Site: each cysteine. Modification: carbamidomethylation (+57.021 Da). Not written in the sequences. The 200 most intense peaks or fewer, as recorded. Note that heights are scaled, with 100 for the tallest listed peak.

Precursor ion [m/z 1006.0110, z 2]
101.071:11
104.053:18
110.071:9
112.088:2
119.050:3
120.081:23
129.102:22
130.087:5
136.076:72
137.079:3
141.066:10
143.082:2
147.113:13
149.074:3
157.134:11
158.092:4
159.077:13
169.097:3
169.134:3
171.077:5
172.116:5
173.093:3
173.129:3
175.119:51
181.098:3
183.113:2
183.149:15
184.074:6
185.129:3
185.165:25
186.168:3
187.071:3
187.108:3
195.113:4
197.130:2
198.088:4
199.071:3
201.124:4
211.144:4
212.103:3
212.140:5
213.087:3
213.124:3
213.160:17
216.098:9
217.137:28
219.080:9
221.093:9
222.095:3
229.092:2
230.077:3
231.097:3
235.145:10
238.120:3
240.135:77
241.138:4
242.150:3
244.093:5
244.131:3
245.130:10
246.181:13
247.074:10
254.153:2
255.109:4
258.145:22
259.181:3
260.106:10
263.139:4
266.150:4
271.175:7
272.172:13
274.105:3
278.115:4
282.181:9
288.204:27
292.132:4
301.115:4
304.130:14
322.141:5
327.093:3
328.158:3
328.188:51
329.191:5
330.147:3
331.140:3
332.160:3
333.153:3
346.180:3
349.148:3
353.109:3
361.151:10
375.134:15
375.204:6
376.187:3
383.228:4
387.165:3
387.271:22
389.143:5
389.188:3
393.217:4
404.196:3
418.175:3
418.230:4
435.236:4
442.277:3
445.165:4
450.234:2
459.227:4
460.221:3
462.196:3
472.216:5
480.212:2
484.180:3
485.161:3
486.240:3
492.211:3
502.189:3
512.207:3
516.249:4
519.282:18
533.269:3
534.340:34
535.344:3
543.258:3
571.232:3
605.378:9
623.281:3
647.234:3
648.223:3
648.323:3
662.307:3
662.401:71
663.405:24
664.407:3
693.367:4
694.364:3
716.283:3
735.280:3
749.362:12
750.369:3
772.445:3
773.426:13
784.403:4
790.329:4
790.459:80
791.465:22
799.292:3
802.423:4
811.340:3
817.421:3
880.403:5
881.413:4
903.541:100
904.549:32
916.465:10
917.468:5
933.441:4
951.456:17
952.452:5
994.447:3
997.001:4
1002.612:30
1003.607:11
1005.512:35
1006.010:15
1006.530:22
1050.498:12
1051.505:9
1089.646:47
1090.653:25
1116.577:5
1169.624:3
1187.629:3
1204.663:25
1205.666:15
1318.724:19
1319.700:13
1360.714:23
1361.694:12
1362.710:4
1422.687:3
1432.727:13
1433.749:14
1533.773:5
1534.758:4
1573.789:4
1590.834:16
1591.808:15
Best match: ASVYGTNNDSVIQGAFVIR (almost certain)
Mods: none
Monoisotopic mass: 2010.0171 Da
Precursor error: -4.8 ppm
Cleavages seen: 15 of 18
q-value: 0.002
Protein match: Elongation factor 1-gamma (NCU03826, Q7S7R7)
Position in protein: 331-349
Species: Neurospora crassa
Cleavage: one end was not made by the enzyme
Order not fixed by the main ion series: A1-S2, G5-N7
Ions assigned:
y1: 175.119
y2: 288.204
y3: 387.271
y4: 534.340
y5: 605.378
y6: 662.401
y7: 790.459
y8: 903.541
y9: 1002.612
y10: 1089.646
y11: 1204.663
y12: 1318.724
y15: 1590.834
b2: 159.077
b3: 258.145
y1-NH3: 158.092
y2-NH3: 271.175
y7-NH3: 773.426
y11-NH3: 1187.629
y15-NH3: 1573.789
b2-H2O: 141.066
b3-H2O: 240.135
b5-H2O: 460.221
b8-NH3: 790.329
parent-H2O^2+: 997.001
internal SV-H2O: 169.097
internal VI-CO: 185.165
internal SV: 187.108
internal TN-H2O: 198.088
internal VI: 213.160
internal TN: 216.098
internal YG: 221.093
internal NN: 229.092
internal ND: 230.077
internal VY-CO: 235.145
internal IQ: 242.150
internal VY: 263.139
internal YGT-H2O: 304.130
internal YGT: 322.141
internal GAFV: 375.204
internal GTNN: 387.165
internal QGAF: 404.196
internal TNND: 445.165
immonium Q: 101.071
immonium R-NH3: 112.088
immonium F: 120.081
immonium Y: 136.076
immonium Y 13C: 137.079
internal VI-CO 13C: 186.168
internal YG 13C: 222.095
b3-H2O 13C: 241.138
y4 13C: 535.344
y6 13C: 663.405
y6 13C2: 664.407
y7 13C: 791.465
y8 13C: 904.549
y9 13C: 1003.607
y10 13C: 1090.653
y11 13C: 1205.666

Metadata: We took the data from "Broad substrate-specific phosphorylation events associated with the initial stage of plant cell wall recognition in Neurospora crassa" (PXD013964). Taxonomy: Neurospora crassa. Sample conditions: strain: FGSC 2489; genotype: wild type; medium: Vogel's salts, pre-grown on 2% sucrose; treatment: D-galacturonic acid + L-rhamnose; dose: 1 mM each; time: 2 minute. The sample was digested using trypsin. The spectra were recorded on Q Exactive.